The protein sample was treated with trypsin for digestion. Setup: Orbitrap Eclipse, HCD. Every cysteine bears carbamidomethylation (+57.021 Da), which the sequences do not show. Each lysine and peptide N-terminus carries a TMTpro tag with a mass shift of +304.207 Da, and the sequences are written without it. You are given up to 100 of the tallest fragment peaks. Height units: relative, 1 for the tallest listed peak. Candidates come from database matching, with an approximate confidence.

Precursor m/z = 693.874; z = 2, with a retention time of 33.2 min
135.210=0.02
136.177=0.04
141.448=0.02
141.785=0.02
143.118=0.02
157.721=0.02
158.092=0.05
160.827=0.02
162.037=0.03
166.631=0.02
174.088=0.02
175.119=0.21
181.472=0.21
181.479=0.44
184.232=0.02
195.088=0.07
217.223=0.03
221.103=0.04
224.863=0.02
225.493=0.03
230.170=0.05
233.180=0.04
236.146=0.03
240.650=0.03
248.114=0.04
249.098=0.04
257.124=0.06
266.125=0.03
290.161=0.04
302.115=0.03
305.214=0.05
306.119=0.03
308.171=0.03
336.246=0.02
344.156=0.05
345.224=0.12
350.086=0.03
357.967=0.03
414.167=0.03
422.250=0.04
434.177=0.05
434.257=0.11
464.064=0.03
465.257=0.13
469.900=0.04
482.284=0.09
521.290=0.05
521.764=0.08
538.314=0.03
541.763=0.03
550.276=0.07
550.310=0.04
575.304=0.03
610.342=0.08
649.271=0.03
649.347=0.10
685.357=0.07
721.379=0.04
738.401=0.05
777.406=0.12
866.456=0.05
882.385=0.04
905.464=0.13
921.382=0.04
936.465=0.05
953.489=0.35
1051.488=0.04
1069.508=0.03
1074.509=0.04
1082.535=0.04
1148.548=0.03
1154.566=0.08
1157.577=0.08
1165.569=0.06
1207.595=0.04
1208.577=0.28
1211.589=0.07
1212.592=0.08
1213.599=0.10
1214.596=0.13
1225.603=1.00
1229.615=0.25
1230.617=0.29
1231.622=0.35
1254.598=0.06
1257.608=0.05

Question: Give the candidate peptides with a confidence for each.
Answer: ESQQQHGLR
Match confidence: very strong, 99%

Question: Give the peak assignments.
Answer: 158.092 is y1-NH3, 175.119 is y1, 305.214 is tag ion, 308.171 is HGL internal, 344.156 is SQQ internal, 345.224 is y3, 434.257 is b1, 465.257 is y4-NH3, 482.284 is y4, 521.290 is b2, 521.764 is b6++, 541.763 is b7-NH3++, 550.276 is b7++, 610.342 is y5, 649.347 is b3, 685.357 is prec-NH3++, 721.379 is y6-NH3, 738.401 is y6, 777.406 is b4, 866.456 is y7, 905.464 is b5, 936.465 is y8-NH3, 953.489 is y8

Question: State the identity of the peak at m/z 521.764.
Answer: m/z 521.764 is identified as b6++, representing the first 6 residues (ESQQQH), charge 2+.